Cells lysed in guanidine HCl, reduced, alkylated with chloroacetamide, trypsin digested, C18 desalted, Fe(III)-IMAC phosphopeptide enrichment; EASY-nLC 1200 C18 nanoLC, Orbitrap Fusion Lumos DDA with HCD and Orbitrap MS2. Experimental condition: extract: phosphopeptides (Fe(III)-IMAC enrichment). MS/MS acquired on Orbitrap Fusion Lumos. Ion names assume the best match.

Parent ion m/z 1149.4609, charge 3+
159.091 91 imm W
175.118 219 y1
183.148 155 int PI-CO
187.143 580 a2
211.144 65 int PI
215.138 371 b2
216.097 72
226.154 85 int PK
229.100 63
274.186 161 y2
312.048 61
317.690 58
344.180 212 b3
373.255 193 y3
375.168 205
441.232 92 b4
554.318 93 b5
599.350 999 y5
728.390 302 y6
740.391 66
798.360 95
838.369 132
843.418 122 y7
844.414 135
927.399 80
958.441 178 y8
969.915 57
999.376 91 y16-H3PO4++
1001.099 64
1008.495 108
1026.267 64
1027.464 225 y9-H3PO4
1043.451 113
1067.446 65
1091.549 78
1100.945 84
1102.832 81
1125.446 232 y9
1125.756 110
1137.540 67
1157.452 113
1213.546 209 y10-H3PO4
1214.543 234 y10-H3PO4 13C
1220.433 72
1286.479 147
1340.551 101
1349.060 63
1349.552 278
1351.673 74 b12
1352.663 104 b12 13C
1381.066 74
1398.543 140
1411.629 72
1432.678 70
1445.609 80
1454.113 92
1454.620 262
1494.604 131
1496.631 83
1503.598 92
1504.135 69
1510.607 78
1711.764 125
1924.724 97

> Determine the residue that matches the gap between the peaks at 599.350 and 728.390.
The match is glutamate (E): gap 129.040, residue mass 129.043.

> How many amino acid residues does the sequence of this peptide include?
Its length is 28 residues.

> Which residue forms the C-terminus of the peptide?
Arginine, symbol R.

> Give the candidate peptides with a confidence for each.
TLEPIPKEENAEEDDES[+79.9663]EWS[+79.9663]DDEPEVVR, probability 99%